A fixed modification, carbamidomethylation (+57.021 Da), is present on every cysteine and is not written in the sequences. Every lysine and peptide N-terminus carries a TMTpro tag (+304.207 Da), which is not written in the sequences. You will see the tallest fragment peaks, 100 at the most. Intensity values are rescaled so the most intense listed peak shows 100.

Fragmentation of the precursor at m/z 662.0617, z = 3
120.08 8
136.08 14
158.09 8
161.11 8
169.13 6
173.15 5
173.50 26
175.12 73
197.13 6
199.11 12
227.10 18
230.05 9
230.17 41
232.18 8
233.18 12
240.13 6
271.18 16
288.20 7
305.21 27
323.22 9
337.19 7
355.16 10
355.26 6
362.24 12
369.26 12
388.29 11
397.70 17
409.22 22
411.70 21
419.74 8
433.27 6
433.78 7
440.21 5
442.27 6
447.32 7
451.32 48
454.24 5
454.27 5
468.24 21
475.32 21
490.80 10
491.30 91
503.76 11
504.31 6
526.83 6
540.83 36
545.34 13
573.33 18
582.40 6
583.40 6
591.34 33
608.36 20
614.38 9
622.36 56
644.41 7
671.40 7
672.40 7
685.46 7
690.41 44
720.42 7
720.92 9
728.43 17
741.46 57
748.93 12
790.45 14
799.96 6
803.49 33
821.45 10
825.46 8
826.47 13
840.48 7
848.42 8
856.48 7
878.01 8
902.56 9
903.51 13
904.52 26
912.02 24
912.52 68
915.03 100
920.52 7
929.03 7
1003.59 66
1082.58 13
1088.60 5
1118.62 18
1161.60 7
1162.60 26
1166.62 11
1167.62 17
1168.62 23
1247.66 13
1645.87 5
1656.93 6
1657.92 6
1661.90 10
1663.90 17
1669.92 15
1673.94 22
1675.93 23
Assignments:
- y1 +R, 175.12
- y2 +L, 288.20
- y5 +GTV, 545.34
- y6 +V, 644.41
- y7 +P, 741.46
- y8 +Y, 904.52
- y9 +V, 1003.59
- y10 +D, 1118.62
- y11 +E, 1247.66
- b1^2 +K, 369.26
- b2^2 +E, 433.78
- b3^2 +D, 491.30
- b4^2 +V, 540.83
- b5^2 +Y, 622.36
- b7^2 +PV, 720.42
- b8^2 +G, 748.93
- y1-NH3, 158.09
- y2-NH3, 271.18
- b9-H2O^2, 790.45
- b10-NH3^2, 840.48
- internal PVGTV, 454.27
- imm(Y), 136.08
- whole tag, 305.21
- b7^2 13C, 720.92
Rank 1: KEDVYPVGTVLR (0.99)
PTMs: only the fixed ones | Precursor mass error: -0.9 ppm | Explained intensity: 34% | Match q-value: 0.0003 | Source protein: C4b-binding protein alpha chain (C4bpa, Q63514) | Organism: Rattus norvegicus | Neutral mass: 1983.163 Da

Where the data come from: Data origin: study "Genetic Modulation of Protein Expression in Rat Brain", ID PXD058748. The sample was obtained from Rattus norvegicus. Whole brain lysed in urea, Lys-C and trypsin digestion, 11-plex or 16-plex TMT labelling, offline basic reversed-phase fractionation, acidic LC-MS/MS on Orbitrap Fusion. Sample details: material: whole brain. The protease used was trypsin. Which instrument and fragmentation? Orbitrap Fusion and HCD.